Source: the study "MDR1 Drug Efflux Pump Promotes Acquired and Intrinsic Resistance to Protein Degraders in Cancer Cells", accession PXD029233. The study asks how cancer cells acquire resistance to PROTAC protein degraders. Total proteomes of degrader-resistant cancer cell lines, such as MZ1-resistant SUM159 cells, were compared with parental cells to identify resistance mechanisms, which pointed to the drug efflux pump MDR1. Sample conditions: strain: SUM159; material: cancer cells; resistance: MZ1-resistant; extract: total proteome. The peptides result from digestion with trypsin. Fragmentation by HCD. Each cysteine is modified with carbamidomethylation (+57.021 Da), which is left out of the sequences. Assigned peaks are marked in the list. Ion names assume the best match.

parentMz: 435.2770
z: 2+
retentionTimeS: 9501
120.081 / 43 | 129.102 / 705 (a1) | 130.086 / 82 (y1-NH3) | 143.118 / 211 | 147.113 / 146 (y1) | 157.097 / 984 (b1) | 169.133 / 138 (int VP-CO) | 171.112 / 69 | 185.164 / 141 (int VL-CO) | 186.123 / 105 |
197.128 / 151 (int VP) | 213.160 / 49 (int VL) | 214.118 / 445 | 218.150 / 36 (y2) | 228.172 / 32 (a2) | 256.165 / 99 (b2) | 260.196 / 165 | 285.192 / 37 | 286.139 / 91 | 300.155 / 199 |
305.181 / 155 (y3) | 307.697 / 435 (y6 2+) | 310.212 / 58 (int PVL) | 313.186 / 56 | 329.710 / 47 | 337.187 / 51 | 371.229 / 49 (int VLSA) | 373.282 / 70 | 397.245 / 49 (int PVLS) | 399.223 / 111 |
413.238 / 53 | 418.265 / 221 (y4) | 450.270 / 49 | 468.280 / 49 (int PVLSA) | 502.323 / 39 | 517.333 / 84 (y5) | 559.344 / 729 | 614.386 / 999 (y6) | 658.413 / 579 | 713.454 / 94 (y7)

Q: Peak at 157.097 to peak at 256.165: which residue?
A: The separation is 99.068, consistent with valine (V) at residue mass 99.068.

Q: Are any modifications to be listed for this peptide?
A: Yes, modified as follows: carbamylation on the N-terminus.

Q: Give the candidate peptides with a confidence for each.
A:
- [Carbamyl]-LVPVLSAK, probability 0.90

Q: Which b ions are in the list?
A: b1 and b2.